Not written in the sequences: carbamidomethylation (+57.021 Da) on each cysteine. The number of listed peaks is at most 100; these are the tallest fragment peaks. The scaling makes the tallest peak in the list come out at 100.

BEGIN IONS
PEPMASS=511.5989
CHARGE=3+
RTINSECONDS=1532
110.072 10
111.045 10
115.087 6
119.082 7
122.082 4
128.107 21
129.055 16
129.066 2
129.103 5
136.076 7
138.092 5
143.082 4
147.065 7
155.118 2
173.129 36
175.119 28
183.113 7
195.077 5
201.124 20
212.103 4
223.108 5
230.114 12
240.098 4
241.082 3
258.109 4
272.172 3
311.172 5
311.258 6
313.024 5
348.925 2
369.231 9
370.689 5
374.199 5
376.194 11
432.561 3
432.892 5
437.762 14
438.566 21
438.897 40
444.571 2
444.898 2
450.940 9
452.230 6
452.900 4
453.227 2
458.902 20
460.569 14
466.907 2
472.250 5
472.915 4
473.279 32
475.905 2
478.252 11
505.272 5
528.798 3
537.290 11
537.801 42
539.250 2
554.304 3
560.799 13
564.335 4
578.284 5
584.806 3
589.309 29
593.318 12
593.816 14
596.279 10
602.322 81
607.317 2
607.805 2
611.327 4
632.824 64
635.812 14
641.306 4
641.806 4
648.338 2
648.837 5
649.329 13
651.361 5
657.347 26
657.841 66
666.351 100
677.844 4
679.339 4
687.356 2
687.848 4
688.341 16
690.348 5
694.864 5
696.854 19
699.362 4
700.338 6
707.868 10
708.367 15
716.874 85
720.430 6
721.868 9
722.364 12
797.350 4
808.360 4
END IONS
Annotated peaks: 110.072: immonium H; 173.129: a2; 175.119: y1; 183.113: b2-H2O; 201.124: b2; 212.103: internal TQ-H2O; 230.114: internal TQ; 240.098: internal QE-H2O; 258.109: internal QE; 311.172: b3-H2O; 369.231: y6++; 437.762: y7++; 444.571: y11+++; 473.279: y8++; 478.252: y12+++; 505.272: prec-H2O+++; 528.798: y9-H2O++; 537.801: y9++; 564.335: y4-NH3; 593.318: y10-H2O++; 593.816: y10-H2O++ M+1; 602.322: y10++; 657.347: y11-H2O++; 657.841: y11-NH3++; 666.351: y11++; 707.868: y12-H2O++; 708.367: y12-NH3++; 716.874: y12++; 720.430: y6-NH3
Proposed peptides:
1. VTQEEAHGVLHRR at M+1 | highly likely, 90%
Mods: none
Molecular formula: C64H106N24O20
Bond coverage: 8 of 12
Protein: Coagulation factor VII (F7, P08709)
Protein positions: 46-58
Precursor neutral mass: 1531.775 Da (M+1 peak)
Stretches of unproven order: G8-R12

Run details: The sample was taken from Homo sapiens. Fragmentation used: HCD.